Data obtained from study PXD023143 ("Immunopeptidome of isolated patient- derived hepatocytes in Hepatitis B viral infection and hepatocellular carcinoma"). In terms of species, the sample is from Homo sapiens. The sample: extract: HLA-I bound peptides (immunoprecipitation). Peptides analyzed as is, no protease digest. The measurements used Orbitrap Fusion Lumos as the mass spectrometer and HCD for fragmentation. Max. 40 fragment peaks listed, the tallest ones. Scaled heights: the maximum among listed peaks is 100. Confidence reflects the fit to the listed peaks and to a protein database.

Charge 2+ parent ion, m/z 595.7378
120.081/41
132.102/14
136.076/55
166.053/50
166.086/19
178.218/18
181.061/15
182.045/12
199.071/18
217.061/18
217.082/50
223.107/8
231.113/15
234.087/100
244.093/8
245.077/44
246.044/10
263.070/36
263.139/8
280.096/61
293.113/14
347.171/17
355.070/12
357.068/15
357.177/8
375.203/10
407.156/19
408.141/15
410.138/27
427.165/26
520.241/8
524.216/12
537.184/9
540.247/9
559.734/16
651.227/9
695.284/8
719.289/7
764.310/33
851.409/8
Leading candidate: DEYENLFNM[Oxidation]
Match confidence: high
PTMs: oxidation on M9; Chemical formula: C51H71N11O20S; Monoisotopic mass: 1189.4598 Da; Precursor mass error: +1.1 ppm; Cleavages seen: 7 of 8; Taxon: Homo sapiens; Measured neutral mass: 1189.461 Da; Stretches of unproven order: D1-E2
Fragment matches: 120.081 (immonium F); 136.076 (immonium Y); 166.053 (y1); 217.082 (a2); 244.093 (EN internal); 245.077 (b2); 263.070 (y2-NH3); 280.096 (y2); 293.113 (EY internal); 357.177 (ENL internal); 375.203 (NLF internal); 407.156 (YEN internal); 408.141 (b3); 410.138 (y3-NH3); 427.165 (y3); 520.241 (YENL internal); 537.184 (b4); 540.247 (y4); 651.227 (b5); 764.310 (b6)